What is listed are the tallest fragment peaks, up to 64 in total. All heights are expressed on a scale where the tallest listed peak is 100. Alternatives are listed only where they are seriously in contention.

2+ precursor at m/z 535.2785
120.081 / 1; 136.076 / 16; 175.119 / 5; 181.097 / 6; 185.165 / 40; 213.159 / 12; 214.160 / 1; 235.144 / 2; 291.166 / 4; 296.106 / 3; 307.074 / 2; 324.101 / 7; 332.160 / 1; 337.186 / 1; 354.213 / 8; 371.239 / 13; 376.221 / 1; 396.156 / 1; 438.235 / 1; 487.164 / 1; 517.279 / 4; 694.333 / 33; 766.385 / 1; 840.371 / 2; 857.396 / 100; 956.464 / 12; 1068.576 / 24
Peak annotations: 175.119 y1 +R | 371.239 y3 +PV | 694.333 y5 +C(+57.02)Y | 857.396 y6 +Y | 956.464 y7 +V | 213.159 b2 +LV | 376.221 b3 +Y | 354.213 y3-NH3 | 517.279 y4-NH3 | 840.371 y6-NH3 | 185.165 a2 | 296.106 internal YC(+57.02)-CO | 324.101 internal YC(+57.02) | 487.164 internal YC(+57.02)Y | 136.076 immonium Y
Shortlist:
  LVYC(+57.02)YPVR, near certain, 99%
Modifications: carbamidomethylation on C4; Mass error: -0.2 ppm; Explained intensity: 85%; Bonds covered: 5 of 7; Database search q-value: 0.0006; Measured neutral mass: 1068.542 Da; Order taken from the database: C4-Y5, P6-V7

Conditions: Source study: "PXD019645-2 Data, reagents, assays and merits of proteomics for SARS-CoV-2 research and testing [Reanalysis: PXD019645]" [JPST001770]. The enzyme used for digestion was trypsin. Instrument used: Orbitrap Fusion Lumos.